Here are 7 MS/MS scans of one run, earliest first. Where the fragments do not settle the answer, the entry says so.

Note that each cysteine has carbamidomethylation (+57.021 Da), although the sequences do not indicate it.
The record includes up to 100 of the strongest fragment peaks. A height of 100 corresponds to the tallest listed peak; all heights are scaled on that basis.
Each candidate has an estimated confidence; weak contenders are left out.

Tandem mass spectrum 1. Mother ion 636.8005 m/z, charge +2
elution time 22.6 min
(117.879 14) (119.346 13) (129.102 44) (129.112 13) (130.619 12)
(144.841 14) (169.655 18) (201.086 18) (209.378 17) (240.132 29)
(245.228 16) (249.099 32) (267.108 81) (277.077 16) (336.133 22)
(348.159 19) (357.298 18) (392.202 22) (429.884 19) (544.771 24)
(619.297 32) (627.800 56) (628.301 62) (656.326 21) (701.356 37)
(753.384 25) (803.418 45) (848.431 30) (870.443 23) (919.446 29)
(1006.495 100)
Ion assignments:
- y9, 1006.495
- b2, 267.108
- precursor-H2O++ isotope, 628.301
- precursor-H2O++, 627.800
- y1-H2O, 129.102
- y6, 701.356
- b2-H2O, 249.099
- y7, 848.431
- b3-H2O, 336.133
- immonium R, 129.112
Interpretation: EHSAFGDRPEK
Est. probability: 90%

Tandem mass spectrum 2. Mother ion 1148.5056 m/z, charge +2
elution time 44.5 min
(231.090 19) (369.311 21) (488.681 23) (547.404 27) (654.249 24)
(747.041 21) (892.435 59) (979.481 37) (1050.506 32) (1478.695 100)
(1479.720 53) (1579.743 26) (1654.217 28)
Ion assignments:
- y13, 1478.695
- y7, 892.435
- y9, 1050.506
- y14, 1579.743
Interpretation: ENSQEETPETTASPIEYQDK
Est. probability: 90%

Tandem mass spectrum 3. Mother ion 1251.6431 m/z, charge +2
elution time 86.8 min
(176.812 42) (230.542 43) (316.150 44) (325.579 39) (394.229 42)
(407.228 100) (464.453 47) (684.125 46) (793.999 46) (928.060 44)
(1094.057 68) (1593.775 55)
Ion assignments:
- y3, 407.228
- y21++, 1094.057
- b3, 316.150
Interpretation: TVDLLAGLGAERPETANTAQSPYK
Est. probability: 60%

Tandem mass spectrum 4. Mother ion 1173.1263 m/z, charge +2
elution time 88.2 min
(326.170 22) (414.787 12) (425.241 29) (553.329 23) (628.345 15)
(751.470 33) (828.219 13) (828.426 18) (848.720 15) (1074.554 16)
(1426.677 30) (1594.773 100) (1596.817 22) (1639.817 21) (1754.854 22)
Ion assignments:
- y15, 1594.773
- b7, 751.470
- y13, 1426.677
- internal PLDV, 425.241
- internal PLD, 326.170
- y7, 828.426
Interpretation: VVKPLDVPAPSLEGDLGSTHWK
Est. probability: 60%

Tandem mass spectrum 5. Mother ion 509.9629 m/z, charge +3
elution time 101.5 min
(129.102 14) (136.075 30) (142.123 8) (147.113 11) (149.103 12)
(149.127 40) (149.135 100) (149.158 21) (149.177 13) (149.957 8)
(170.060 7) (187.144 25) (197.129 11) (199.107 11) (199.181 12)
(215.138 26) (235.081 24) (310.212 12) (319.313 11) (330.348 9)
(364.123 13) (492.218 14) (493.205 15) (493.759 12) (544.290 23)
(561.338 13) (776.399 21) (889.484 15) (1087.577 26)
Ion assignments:
- immonium Y, 136.075
- y9, 1087.577
- b2, 215.138
- a2, 187.144
- y9++, 544.290
- y6, 776.399
- y7, 889.484
- y1-H2O, 129.102
- b3-H2O, 310.212
- y1, 147.113
- b2-H2O, 197.129
Interpretation: LTLLPTLYEIHSK
Est. probability: 90%

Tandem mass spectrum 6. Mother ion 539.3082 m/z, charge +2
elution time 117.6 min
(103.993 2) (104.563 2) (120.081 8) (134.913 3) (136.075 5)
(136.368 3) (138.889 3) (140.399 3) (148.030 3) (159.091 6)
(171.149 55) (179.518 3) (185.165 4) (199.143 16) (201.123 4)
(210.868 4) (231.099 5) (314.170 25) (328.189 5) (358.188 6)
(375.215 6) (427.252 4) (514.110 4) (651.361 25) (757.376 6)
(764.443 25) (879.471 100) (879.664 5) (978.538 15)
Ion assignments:
- y8, 879.471
- a2, 171.149
- b2, 199.143
- y9, 978.538
- immonium F, 120.081
Interpretation: VVNGAFMVLK
Est. probability: 60%

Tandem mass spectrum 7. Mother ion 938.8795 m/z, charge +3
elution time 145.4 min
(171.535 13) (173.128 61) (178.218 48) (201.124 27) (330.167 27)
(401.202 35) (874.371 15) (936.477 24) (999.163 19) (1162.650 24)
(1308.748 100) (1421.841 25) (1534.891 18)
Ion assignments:
- y11, 1308.748
- a2, 173.128
- b4, 401.202
- b2, 201.124
- b3, 330.167
- y12, 1421.841
- y13, 1534.891
Interpretation: TVEAVQLNQALLLLPWTMHALVILK
Est. probability: 90%

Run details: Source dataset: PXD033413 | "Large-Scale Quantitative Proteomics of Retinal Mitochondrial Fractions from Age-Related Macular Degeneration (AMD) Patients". The sample was taken from Homo sapiens. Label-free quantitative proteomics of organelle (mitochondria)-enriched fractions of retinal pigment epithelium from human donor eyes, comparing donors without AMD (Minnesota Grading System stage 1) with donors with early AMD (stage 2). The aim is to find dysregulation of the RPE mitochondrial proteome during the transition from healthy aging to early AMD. The sample: material: retinal pigment epithelium, organelle-enriched fraction; clinical group: no AMD (Minnesota Grading System stage 1). Proteins were proteolysed with trypsin. Measured on Orbitrap Fusion Lumos.